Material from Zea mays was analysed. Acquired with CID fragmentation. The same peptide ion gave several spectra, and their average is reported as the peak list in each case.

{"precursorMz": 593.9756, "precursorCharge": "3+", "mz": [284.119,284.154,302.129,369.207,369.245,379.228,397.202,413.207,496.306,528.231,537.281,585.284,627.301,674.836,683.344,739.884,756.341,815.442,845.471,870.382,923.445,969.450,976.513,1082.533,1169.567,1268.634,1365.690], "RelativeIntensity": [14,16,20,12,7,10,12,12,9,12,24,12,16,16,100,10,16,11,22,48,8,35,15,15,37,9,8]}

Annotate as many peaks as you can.
y3: 413.21
y4: 528.23
y5: 627.30
y6: 756.34
y7: 870.38
y8: 969.45
y9: 1082.53
y10: 1169.57
y10^2: 585.28
y11: 1268.63
y12: 1365.69
y12^2: 683.34
y13^2: 739.88
b3: 302.13
y12-NH3^2: 674.84
b3-H2O: 284.12
b4-H2O: 397.20
internal-PVS: 284.15
internal-PVSLV: 496.31

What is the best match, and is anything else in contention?
1. AETIPVSLVNEVDHEK, 0.99